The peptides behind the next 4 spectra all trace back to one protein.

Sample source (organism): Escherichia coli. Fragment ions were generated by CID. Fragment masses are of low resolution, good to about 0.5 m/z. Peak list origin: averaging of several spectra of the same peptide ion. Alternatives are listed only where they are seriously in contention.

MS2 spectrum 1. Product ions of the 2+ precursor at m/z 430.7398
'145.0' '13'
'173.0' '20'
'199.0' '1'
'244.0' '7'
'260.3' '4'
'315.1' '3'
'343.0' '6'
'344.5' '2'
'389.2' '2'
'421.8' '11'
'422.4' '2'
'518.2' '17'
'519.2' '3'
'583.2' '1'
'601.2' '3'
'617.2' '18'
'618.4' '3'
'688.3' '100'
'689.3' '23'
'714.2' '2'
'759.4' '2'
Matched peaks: a(2)+ at 145.0 | b(2)+ at 173.0 | b(3)+ at 244.0 | y(2)+ at 260.3 | a(4)+ at 315.1 | b(4)+ at 343.0 | y(3)+ at 389.2 | precursor-H2O++ at 421.8 | y(4)+ at 518.2 | y(4)+ M+1 at 519.2 | b(6)-H2O+ at 583.2 | b(6)+ at 601.2 | y(5)+ at 617.2 | y(6)+ at 688.3 | y(6)+ M+1 at 689.3 | b(7)+ at 714.2 | y(7)+ at 759.4
Interpretation: TAAVEELK (very strong, 99%)

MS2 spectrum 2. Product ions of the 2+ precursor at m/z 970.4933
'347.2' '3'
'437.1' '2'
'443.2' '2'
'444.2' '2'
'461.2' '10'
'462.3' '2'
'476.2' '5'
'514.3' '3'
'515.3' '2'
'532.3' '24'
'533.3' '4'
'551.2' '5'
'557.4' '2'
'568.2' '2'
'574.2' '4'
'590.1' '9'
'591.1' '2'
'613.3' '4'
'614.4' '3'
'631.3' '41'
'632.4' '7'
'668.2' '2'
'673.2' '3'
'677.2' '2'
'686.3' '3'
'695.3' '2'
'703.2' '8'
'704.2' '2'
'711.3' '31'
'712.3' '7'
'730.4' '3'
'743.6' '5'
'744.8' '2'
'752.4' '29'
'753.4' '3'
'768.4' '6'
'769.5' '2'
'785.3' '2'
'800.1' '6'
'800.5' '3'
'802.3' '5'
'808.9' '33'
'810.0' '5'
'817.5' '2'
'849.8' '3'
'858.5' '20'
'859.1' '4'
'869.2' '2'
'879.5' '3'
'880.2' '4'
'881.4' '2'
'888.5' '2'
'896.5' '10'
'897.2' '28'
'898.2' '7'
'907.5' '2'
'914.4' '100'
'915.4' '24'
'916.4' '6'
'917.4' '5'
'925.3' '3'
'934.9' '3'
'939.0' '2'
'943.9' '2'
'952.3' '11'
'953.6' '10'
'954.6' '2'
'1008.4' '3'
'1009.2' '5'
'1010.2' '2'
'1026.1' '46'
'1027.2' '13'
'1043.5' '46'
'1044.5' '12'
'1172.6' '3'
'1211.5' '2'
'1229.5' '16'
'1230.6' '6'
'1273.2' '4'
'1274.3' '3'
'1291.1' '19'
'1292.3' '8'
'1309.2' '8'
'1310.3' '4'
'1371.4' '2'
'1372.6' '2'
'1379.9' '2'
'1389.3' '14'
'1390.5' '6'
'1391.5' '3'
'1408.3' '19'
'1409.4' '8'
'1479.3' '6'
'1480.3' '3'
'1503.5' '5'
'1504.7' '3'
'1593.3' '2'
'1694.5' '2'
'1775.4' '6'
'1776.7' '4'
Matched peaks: y(3)+ at 347.2 | b(4)+ at 437.1 | y(4)+ at 461.2 | y(4)+ M+1 at 462.3 | y(5)+ at 532.3 | b(5)+ at 551.2 | y(6)-H2O+ at 613.3 | y(6)+ at 631.3 | y(6)+ M+1 at 632.4 | b(6)+ at 711.3 | y(7)+ at 730.4 | y(14)++ at 752.4 | b(7)+ at 768.4 | b(7)+ M+1 at 769.5 | y(15)++ at 808.9 | y(16)++ at 858.5 | b(8)-NH3+ at 880.2 | y(9)-H2O+ at 896.5 | b(8)+ at 897.2 | b(8)+ M+1 at 898.2 | y(9)+ at 914.4 | y(9)+ M+1 at 915.4 | b(9)-H2O+ at 1008.4 | b(9)-NH3+ at 1009.2 | b(9)-NH3+ M+1 at 1010.2 | b(9)+ at 1026.1 | b(9)+ M+1 at 1027.2 | y(10)+ at 1043.5 | y(10)+ M+1 at 1044.5 | y(11)+ at 1172.6 | y(12)-H2O+ at 1211.5 | y(12)+ at 1229.5 | y(12)+ M+1 at 1230.6 | b(12)+ at 1309.2 | b(12)+ M+1 at 1310.3 | y(13)-NH3+ at 1372.6 | y(13)+ at 1389.3 | b(13)+ at 1408.3 | b(13)+ M+1 at 1409.4 | y(14)+ at 1503.5 | y(14)+ M+1 at 1504.7 | b(16)+ at 1694.5 | b(17)-NH3+ at 1776.7
Interpretation: Q(pyro)IVLNC(cam)GEEPSVVANTVK (very strong, 99%)

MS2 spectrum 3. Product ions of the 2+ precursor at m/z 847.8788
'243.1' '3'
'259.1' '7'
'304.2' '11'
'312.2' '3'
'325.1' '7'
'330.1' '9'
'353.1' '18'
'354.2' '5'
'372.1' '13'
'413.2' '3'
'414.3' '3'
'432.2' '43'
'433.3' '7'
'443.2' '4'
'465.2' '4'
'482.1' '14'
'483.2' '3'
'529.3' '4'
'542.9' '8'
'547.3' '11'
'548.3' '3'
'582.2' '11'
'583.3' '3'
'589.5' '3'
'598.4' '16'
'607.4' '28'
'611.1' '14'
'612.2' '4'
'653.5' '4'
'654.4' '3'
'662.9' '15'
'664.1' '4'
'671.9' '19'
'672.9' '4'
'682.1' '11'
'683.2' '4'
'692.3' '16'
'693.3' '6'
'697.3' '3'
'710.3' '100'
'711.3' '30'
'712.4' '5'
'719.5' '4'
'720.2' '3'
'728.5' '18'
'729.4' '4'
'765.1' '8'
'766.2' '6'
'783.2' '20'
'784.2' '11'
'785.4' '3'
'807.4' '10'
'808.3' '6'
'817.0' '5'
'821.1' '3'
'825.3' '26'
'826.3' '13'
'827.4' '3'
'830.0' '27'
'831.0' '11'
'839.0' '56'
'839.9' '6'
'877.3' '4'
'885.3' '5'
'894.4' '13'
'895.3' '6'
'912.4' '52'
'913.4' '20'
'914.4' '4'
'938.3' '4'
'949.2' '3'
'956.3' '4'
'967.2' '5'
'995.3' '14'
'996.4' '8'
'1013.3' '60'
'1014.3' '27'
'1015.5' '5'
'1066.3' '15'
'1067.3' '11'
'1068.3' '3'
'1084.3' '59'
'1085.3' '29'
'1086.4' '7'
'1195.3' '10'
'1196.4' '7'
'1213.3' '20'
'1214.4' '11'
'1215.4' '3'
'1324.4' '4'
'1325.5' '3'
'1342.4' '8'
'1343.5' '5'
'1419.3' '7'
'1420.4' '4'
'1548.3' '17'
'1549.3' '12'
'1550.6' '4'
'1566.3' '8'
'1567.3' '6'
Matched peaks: y(2)-NH3+ at 259.1 | a(3)+ at 325.1 | b(3)+ at 353.1 | b(3)+ M+1 at 354.2 | y(3)+ at 432.2 | y(3)+ M+1 at 433.3 | b(4)-NH3+ at 465.2 | b(4)+ at 482.1 | b(4)+ M+1 at 483.2 | y(9)++ at 542.9 | y(4)+ at 547.3 | y(4)+ M+1 at 548.3 | y(10)++ at 607.4 | b(5)+ at 611.1 | b(5)+ M+1 at 612.2 | y(11)++ at 671.9 | b(6)+ at 682.1 | b(6)+ M+1 at 683.2 | y(5)-H2O+ at 692.3 | y(5)+ at 710.3 | y(5)+ M+1 at 711.3 | y(12)++ at 728.5 | b(7)-H2O+ at 765.1 | b(7)+ at 783.2 | b(7)+ M+1 at 784.2 | y(6)+ at 825.3 | y(6)+ M+1 at 826.3 | precursor-H2O++ at 839.0 | y(7)+ at 912.4 | y(7)+ M+1 at 913.4 | b(9)-H2O+ at 967.2 | y(8)-H2O+ at 995.3 | y(8)+ at 1013.3 | y(8)+ M+1 at 1014.3 | y(9)-H2O+ at 1066.3 | y(9)-H2O+ M+1 at 1067.3 | y(9)+ at 1084.3 | y(9)+ M+1 at 1085.3 | y(10)-H2O+ at 1195.3 | y(10)+ at 1213.3 | y(10)+ M+1 at 1214.4 | y(11)-H2O+ at 1324.4 | y(11)+ at 1342.4 | y(11)+ M+1 at 1343.5 | b(12)+ at 1419.3 | b(12)+ M+1 at 1420.4 | b(13)+ at 1548.3 | b(13)+ M+1 at 1549.3
Interpretation: Q(pyro)QIEEATSDYDREK (very strong, 99%)

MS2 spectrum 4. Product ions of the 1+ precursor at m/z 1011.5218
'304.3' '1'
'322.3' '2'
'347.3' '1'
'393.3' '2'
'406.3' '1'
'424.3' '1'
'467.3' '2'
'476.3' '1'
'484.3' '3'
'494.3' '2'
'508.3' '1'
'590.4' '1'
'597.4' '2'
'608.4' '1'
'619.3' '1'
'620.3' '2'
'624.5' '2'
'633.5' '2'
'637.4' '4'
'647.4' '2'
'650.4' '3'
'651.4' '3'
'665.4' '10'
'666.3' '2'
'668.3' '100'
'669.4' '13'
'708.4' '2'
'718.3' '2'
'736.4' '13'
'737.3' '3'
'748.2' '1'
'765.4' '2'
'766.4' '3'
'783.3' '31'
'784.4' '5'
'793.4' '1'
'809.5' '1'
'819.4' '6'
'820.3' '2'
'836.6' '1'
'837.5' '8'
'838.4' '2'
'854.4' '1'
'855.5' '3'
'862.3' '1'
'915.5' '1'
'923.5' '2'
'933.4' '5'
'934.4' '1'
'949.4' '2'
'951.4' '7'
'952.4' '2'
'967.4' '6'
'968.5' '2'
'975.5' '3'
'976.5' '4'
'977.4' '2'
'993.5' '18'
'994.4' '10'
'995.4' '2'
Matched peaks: y(4)+ at 484.3 | y(5)+ at 597.4 | b(6)-H2O+ at 647.4 | b(6)+ at 665.4 | b(6)+ M+1 at 666.3 | y(6)+ at 668.3 | y(6)+ M+1 at 669.4 | b(7)+ at 736.4 | b(7)+ M+1 at 737.3 | y(7)+ at 783.3 | y(7)+ M+1 at 784.4 | b(8)-H2O+ at 819.4 | b(8)-H2O+ M+1 at 820.3 | b(8)+ at 837.5 | b(8)+ M+1 at 838.4 | precursor-H2O+ at 993.5
Interpretation: VEDALHATR (very strong, 99%)

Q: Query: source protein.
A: Chaperonin GroEL (groEL, P0A6F5).

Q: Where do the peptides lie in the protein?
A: TAAVEELK (125-132), QQIEEATSDYDREK (351-364), VEDALHATR (396-404), QIVLNCGEEPSVVANTVK (453-470).

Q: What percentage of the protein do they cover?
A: 49 of its 548 residues (9%).